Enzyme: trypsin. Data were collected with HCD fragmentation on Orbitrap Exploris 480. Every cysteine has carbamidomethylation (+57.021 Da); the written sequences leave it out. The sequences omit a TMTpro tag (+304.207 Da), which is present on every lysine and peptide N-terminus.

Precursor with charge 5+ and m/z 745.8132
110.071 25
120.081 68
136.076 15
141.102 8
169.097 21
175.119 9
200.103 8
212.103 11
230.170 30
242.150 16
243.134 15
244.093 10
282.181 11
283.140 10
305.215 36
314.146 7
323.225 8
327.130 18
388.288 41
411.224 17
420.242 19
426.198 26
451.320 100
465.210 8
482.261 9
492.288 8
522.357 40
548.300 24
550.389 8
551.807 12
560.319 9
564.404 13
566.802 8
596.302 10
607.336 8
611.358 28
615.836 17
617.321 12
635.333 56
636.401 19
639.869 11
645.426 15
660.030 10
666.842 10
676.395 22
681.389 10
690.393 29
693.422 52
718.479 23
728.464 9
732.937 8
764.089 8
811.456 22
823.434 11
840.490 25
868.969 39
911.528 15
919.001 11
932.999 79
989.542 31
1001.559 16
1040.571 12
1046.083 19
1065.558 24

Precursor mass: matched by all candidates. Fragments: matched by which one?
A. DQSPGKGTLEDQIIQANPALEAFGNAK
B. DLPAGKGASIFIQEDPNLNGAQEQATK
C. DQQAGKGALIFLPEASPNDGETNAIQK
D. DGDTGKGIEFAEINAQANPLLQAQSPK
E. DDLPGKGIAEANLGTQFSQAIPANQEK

Best fit: A
Matched b and y ion counts: 18 for A, 2 for B, 3 for C, 2 for D and 2 for E.

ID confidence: high, 99%
Peak labels:
451.320	y(1)
522.357	y(2)
636.401	y(3)
693.422	y(4)
840.490	y(5)
911.528	y(6)
1040.571	y(7)
420.242	b(1)
548.300	b(2)
635.333	b(3)
611.358	b(6)^2
639.869	b(7)^2
690.393	b(8)^2
811.456	b(10)^2
868.969	b(11)^2
932.999	b(12)^2
989.542	b(13)^2
1046.083	b(14)^2
676.395	y(4)-NH3
617.321	b(3)-H2O
681.389	b(8)-H2O^2
607.336	a(3)
141.102	internal PA-CO
169.097	internal PA
200.103	internal QA
212.103	internal NP
242.150	internal QI
243.134	internal LE
244.093	internal DQ
282.181	internal PAL
283.140	internal ANP
314.146	internal QAN
411.224	internal PALE
482.261	internal PALEA
120.081	Imm-F
305.215	tag ion